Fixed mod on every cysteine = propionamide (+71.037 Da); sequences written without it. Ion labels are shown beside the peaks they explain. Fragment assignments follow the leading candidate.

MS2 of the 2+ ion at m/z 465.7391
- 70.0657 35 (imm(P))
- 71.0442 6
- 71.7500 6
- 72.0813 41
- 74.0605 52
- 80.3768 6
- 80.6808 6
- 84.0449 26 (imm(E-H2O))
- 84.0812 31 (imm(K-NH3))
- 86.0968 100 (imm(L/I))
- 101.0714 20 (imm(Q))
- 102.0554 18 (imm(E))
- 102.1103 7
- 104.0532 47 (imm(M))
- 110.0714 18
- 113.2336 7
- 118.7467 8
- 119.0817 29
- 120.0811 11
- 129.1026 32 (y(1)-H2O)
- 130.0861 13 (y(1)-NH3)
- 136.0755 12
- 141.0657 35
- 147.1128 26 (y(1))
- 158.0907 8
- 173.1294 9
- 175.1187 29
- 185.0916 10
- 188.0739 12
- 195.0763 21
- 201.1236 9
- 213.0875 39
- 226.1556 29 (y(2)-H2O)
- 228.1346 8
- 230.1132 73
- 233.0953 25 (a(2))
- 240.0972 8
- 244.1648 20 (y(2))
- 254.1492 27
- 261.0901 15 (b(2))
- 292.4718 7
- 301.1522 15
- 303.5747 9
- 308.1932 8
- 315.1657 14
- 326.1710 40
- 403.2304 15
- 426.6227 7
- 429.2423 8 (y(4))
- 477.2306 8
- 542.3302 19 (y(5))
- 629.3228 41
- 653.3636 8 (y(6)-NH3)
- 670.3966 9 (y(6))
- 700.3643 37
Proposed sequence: MEQLANPK [98%]
Molecular formula: C39H67N11O13S
Precursor mass error: -0.4 ppm
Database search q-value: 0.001
Precursor neutral mass: 929.464 Da

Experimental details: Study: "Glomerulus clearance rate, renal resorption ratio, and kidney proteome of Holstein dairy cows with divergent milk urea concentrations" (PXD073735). The sample material stems from Bos taurus. Sample conditions: strain: German Holstein; material: kidney cortex and medulla; medium: total mixed ration, 15% crude protein. Digestion was done with trypsin. Mass spectrometer used: Q Exactive HF.